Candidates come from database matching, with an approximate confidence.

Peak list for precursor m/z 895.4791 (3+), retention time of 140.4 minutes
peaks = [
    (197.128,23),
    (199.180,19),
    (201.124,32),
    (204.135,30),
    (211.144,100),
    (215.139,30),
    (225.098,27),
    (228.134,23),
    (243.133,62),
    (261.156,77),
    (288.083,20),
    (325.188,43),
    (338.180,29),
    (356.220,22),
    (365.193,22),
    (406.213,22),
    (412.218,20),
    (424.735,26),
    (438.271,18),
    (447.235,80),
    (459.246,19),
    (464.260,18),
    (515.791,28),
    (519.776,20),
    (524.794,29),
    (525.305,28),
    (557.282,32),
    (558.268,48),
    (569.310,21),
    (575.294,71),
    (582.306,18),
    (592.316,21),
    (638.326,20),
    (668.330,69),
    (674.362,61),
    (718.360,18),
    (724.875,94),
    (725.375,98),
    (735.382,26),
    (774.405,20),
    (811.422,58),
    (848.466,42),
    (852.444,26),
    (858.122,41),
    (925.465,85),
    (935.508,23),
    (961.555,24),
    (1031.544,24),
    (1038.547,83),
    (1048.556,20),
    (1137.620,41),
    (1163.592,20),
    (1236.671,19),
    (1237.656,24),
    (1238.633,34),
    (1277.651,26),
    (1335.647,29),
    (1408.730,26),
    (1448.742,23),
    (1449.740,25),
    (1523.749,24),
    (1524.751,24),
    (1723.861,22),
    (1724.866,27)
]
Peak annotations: 204.135 (y(2) +GK) | 261.156 (y(3) +G) | 447.235 (y(4) +W) | 575.294 (y(5) +Q) | 674.362 (y(6) +V) | 811.422 (y(7) +H) | 406.213 (y(7)++) | 925.465 (y(8) +N) | 1038.547 (y(9) +L) | 519.776 (y(9)++) | 1137.620 (y(10) +V) | 569.310 (y(10)++) | 1236.671 (y(11) +V) | 1408.730 (y(13) +GD) | 1523.749 (y(14) +D) | 1723.861 (y(16) +SI) | 1237.656 (y(23)++) | 211.144 (b(2) +IP) | 438.271 (b(4) +LN) | 525.305 (b(5) +S) | 848.466 (b(8) +VSH) | 424.735 (b(8)++) | 961.555 (b(9) +L) | 524.794 (b(10)++ +S) | 1448.742 (b(14)) | 724.875 (b(14)++) | 774.405 (b(15)++ +V) | 558.268 (y(5)-NH3) | 1277.651 (y(24)-NH3++) | 1031.544 (b(10)-NH3) | 515.791 (b(10)-H2O++) | 201.124 (int. LS) | 225.098 (int. SH) | 228.134 (int. LN) | 288.083 (int. DGD) | 325.188 (int. PLN) | 338.180 (int. SHL) | 365.193 (int. LNH) | 412.218 (int. PLNS) | 464.260 (int. VLNH) | 725.375 (b(14)++ 13C) | 1449.740 (b(14) 13C) | 1524.751 (y(14) 13C) | 1724.866 (y(16) 13C)
Best match: IPLNSVSHLSIDGDVVLNHVQWGGK [high, 99%]
Calculated mass: 2683.4082 Da; Matched intensity: 75%; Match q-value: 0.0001; Protein: 32 kDa beta-galactoside-binding lectin lec-3 (lec-3, Q09581); Position in protein: 120-144

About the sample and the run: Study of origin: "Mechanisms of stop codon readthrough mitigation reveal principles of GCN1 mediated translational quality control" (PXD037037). Species listed for the study: Caenorhabditis elegans and Homo sapiens. The protease used was trypsin. Instrument used: Q Exactive HF. Fragmentation used: HCD.